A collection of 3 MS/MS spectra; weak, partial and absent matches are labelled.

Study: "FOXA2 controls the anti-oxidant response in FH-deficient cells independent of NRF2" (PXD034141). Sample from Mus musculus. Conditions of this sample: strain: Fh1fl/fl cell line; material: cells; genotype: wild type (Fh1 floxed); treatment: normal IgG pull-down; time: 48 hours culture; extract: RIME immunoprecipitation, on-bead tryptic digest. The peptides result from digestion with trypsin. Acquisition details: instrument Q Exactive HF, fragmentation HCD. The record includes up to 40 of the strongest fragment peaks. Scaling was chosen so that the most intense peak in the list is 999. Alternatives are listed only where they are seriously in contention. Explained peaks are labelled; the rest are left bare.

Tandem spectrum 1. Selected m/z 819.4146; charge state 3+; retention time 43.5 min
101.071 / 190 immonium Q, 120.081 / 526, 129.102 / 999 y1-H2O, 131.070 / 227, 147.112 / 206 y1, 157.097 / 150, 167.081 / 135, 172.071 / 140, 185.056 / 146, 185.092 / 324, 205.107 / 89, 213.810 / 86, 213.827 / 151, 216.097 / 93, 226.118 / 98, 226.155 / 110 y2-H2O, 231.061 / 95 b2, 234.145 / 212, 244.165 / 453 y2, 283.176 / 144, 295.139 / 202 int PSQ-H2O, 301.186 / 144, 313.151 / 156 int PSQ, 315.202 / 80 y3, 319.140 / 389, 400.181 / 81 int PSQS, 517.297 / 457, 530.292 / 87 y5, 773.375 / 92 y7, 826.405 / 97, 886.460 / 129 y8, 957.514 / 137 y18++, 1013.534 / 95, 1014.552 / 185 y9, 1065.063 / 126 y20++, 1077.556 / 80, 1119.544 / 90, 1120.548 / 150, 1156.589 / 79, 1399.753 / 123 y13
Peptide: DDPSQSTNVLGEAKKLNESQAPK
Confidence: very strong, 99%
Formula: C102H170N30O40 | Cleavages seen: 11 of 22 | Precursor neutral mass: 2455.222 Da | Order not fixed by the main ion series: S4-Q5, S6-L10, G11-K14, N17-E18, S19-Q20

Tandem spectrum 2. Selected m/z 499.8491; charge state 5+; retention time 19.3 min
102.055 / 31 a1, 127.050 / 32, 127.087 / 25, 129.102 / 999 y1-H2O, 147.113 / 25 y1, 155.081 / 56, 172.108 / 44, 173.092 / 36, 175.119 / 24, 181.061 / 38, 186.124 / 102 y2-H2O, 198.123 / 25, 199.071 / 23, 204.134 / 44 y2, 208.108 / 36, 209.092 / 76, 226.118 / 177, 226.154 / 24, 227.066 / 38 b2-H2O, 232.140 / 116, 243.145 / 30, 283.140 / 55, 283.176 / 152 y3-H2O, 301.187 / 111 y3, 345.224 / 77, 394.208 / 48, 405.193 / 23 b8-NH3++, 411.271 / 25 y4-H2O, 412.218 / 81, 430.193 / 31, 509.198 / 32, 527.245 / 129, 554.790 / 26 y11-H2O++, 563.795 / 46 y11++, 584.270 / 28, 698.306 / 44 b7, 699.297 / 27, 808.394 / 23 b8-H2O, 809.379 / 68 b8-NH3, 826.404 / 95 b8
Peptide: EDGNKPGKEDGNKPGKEDGNKPGK
Confidence: strong, 90%
Formula: C102H167N33O40 | Cleavages seen: 6 of 23 | Precursor neutral mass: 2494.209 Da | Order not fixed by the main ion series: E1-G7, E9-K13, P14-K21

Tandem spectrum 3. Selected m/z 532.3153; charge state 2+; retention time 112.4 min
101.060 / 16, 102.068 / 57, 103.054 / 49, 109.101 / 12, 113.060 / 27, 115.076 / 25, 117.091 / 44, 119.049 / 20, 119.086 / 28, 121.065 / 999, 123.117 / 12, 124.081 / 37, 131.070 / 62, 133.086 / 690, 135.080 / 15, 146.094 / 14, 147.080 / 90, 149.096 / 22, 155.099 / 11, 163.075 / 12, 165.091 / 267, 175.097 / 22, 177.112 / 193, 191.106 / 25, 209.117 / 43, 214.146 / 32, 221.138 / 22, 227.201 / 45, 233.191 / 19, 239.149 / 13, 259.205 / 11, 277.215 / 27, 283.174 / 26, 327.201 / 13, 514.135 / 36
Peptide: unassigned
Precursor neutral mass: 1062.616 Da